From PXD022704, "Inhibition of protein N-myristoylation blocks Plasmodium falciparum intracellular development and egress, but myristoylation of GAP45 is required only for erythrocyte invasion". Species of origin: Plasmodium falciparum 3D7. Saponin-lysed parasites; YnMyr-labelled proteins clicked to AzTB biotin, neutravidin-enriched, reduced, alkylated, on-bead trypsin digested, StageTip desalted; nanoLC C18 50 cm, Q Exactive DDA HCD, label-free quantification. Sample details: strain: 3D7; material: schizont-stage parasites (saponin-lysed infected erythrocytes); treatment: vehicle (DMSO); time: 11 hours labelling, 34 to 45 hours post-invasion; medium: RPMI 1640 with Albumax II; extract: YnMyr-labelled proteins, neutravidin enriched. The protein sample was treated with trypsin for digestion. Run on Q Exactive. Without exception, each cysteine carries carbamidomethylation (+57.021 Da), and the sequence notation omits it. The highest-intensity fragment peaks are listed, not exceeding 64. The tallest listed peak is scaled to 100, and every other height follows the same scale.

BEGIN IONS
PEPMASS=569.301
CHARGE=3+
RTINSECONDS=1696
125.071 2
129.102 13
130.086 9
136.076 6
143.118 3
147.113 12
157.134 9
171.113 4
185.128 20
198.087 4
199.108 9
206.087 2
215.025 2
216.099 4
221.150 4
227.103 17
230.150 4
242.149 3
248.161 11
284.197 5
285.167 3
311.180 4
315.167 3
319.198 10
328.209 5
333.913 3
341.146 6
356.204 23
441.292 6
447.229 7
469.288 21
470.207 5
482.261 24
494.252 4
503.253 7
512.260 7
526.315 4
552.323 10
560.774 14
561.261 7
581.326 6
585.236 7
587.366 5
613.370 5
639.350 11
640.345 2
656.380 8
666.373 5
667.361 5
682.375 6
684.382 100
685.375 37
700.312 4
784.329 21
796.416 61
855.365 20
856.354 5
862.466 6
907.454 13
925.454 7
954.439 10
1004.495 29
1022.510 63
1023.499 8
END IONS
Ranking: {"RQAITNPENTVYATK": "firm"}
Chemical formula: C73H120N22O25; Monoisotopic mass: 1704.8795 Da; Bond coverage: 12 of 14; Protein: Heat shock protein 70 (PF3D7_1134000, Q8II24); Species: Plasmodium falciparum; Measured neutral mass: 1704.881 Da; Stretches of unproven order: R1-Q2, T5-N6
Peak annotations:
684.382 → b6
1022.510 → y9
796.416 → y7
482.261 → y4
356.204 → b3
469.288 → b4
185.128 → int AI
227.103 → int PE
907.454 → y8-H2O
129.102 → y1-H2O
147.113 → y1
248.161 → y2
552.323 → b5-H2O
319.198 → y3
199.108 → int PE-CO
130.086 → y1-NH3
157.134 → int AI-CO
656.380 → a6
447.229 → b8-NH3(2+)
503.253 → y9-NH3(2+)
925.454 → y8
581.326 → y5
682.375 → y6
341.146 → int NPE
441.292 → a4
136.076 → Y immonium
666.373 → b6-H2O
328.209 → a3
230.150 → y2-H2O
216.099 → int TN
198.087 → int TN-H2O
285.167 → b2
315.167 → int NTV